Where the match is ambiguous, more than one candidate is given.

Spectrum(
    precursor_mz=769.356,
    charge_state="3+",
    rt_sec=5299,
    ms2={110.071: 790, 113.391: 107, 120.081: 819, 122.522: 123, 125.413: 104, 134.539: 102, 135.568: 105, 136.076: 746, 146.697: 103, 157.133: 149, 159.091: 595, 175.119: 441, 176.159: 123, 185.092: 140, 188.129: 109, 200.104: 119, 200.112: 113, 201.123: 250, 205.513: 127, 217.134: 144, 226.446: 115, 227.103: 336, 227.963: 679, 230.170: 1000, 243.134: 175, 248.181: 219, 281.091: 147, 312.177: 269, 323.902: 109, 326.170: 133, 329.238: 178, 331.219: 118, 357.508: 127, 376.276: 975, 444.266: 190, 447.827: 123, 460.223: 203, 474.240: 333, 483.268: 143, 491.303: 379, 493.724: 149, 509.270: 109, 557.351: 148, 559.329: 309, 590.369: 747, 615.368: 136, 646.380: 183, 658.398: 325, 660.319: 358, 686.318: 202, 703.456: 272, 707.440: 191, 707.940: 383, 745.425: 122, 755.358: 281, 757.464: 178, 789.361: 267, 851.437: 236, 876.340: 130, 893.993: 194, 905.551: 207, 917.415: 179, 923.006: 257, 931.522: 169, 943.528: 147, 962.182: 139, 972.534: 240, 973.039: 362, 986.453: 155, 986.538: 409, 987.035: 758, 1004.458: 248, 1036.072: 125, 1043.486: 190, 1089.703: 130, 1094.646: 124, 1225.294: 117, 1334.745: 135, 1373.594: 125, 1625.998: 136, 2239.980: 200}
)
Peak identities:
tag ion	230.170
H immonium	110.071
W immonium	159.091
y1	175.119
b3	660.319
b2	474.240
y5	755.358
y2	312.177
b4	789.361
b6	1004.458
y10-H2O++	686.318
b5	917.415
Ranking: {"[TMT6plex]-DEWEQSIM[Oxidation]TWWQEHR": 0.99}
Modifications: a TMT 6/10/11-plex tag on the N-terminus and oxidation on M8
Formula: C100[13C]4H145N26[15N]O31S
Theoretical neutral mass: 2305.0425 Da
Intensity explained: 24%
Cleavages seen: 8 of 14
Observed mass: 2305.046 Da

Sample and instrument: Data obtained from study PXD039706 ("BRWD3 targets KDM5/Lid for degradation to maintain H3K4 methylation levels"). This sample is of Drosophila melanogaster origin. The sample: material: embryos; time: 18-24 h after egg laying; extract: anti-HA immunoprecipitation; mixed conditions: BRWD3-HA IP and Oregon-R control IP, 3 replicates each. Proteins were cut into peptides with trypsin. Fragmentation by HCD; spectra measured on Orbitrap Fusion.